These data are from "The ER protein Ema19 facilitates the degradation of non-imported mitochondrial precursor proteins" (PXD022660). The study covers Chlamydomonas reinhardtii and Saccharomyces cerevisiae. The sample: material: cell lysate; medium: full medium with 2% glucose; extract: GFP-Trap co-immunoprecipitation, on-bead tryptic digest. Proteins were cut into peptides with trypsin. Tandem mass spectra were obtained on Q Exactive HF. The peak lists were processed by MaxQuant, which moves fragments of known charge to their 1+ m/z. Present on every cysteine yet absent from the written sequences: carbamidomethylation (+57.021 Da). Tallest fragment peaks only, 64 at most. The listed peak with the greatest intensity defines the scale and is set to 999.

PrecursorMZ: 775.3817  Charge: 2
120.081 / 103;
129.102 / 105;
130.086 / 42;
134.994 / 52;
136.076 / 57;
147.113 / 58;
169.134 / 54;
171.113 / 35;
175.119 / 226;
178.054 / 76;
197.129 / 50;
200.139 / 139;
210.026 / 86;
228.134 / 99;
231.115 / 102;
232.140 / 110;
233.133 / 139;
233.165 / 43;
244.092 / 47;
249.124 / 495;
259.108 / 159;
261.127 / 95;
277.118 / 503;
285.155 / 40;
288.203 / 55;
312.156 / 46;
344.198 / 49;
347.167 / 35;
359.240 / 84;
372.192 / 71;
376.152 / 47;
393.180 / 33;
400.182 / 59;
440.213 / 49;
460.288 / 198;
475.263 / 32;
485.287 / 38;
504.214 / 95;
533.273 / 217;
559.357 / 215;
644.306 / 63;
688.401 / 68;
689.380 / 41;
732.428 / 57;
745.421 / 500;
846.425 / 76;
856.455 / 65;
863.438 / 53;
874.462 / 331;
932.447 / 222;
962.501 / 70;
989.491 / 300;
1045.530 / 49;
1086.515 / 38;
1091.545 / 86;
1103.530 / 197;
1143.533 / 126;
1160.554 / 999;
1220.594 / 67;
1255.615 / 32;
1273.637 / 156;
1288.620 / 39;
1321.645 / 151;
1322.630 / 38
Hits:
* EFIGNDEGEVTAIR [99%]
PTMs: none
Share of listed intensity explained: 62%
Cleavages seen: 12 of 13
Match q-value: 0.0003
Source protein: Glutamate synthase [NADH] (GLT1, Q12680)
Protein positions: 2000-2013
Stretches of unproven order: E1-F2
Labelled peaks:
175.119,y1+
288.203,y2+
359.240,y3+
460.288,y4+
559.357,y5+
688.401,y6+
745.421,y7+
874.462,y8+
989.491,y9+
1103.530,y10+
1160.554,y11+
1273.637,y12+
277.118,b2+
856.455,y8-H2O+
1086.515,y10-NH3+
1143.533,y11-NH3+
259.108,b2-H2O+
372.192,b3-H2O+
249.124,a2+
171.113,internal IG
285.155,internal IGN
400.182,internal IGND
120.081,imm F